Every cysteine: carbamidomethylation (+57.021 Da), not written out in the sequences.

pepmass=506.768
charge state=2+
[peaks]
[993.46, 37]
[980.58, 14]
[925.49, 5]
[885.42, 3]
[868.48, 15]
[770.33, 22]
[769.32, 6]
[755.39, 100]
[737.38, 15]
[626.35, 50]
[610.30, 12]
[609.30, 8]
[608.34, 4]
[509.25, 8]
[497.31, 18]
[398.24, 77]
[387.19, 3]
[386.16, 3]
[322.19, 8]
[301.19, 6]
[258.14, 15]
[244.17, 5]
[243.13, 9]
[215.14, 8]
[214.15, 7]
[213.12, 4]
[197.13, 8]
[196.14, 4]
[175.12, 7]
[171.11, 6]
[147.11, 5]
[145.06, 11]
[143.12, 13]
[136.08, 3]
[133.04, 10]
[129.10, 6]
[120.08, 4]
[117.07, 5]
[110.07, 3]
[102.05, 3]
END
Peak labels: y1+ (147.11), y2+ (244.17), y3+ (301.19), y4+ (398.24), y5+ (497.31), y6+ (626.35), y7+ (755.39), y8+ (868.48), y9+ (925.49), b2+ (145.06), b3+ (258.14), b4+ (387.19), y1-H2O+ (129.10), y6-H2O+ (608.34), y7-H2O+ (737.38), a2+ (117.07), internal GL-CO (143.12), internal GL (171.11), internal VP (197.13), internal LE-CO (215.14), internal LE (243.13), immonium E (102.05)
Peptide matches:
1. SGLEEVPGPK, confident
Mods: none
Formula: C44H73N11O16
Calculated mass: 1011.5237 Da
Intensity explained: 71%
Cleavages seen: 9 of 9
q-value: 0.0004

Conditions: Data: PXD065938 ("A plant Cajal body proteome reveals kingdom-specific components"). The sample under study is from Nicotiana benthamiana. Sample conditions: material: leaf nuclear fractions and isolated Cajal bodies; extract: fluorescence-activated sorted nuclei and particles, crosslink reversed; method: label-free, Orbitrap Exploris 480, top20 HCD; pooled peak list. Protein digestion was performed with trypsin. Note that fragments of known charge are reported as if singly charged.